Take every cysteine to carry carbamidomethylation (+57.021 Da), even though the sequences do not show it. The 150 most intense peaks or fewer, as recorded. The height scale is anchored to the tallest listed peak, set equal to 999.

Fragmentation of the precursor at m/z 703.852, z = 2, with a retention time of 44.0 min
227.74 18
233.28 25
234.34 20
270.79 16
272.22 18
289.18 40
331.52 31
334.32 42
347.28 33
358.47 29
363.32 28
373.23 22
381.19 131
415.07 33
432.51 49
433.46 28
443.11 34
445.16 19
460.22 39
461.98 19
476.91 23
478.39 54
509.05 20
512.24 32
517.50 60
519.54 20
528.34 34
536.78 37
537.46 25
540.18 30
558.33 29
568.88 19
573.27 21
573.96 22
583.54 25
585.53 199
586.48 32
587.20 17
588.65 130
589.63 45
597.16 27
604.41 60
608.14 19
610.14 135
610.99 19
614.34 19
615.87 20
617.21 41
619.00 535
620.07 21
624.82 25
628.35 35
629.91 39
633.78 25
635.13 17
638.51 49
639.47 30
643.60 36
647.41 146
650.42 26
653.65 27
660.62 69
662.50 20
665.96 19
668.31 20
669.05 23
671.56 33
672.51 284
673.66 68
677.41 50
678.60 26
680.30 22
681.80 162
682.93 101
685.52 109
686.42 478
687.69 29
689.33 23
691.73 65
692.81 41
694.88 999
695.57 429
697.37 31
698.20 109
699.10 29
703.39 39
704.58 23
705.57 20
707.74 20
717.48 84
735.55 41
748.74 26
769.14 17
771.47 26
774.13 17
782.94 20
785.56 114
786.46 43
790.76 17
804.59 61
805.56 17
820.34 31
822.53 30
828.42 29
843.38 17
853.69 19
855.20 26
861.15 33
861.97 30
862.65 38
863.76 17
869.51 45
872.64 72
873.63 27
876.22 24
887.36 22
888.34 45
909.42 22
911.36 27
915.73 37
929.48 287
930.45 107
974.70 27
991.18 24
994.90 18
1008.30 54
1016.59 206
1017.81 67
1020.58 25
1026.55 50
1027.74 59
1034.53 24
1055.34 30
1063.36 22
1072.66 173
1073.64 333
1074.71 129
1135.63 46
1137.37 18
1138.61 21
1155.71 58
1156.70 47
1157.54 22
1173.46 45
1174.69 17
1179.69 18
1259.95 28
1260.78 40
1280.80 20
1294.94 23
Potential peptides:
1. IGYGSGSISGFFSK | 99%
PTMs: none | Elemental formula: C65H95N15O20 | Share of listed intensity explained: 48% | Backbone bonds with an ion: 11 of 13 | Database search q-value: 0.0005 | Observed mass: 1405.689 Da | Order taken from the database: G10-F11, F12-S13
Labelled peaks:
334.32	b3
373.23	b4-18
381.19	y3
478.39	b5
585.53	y5
586.48	y5 isotope
604.41	b7-18
610.14	y12-18^2+
619.00	y12^2+
647.41	y13^2+
672.51	y6
673.66	y6 isotope
694.88	precursor-18^2+
717.48	b8-18
735.55	b8
785.56	y7
786.46	y7 isotope
804.59	b9-18
805.56	b9-18 isotope
822.53	b9
872.64	y8
873.63	y8 isotope
929.48	y9
930.45	y9 isotope
1016.59	y10
1026.55	b11
1073.64	y11
1074.71	y11 isotope
1155.71	b12-18
1156.70	b12-18 isotope
1260.78	b13

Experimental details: Recorded for this sample: organism: Glycine max. Protease for the digest: trypsin. Recorded on LTQ Orbitrap. Fragment tolerance: 0.5 m/z.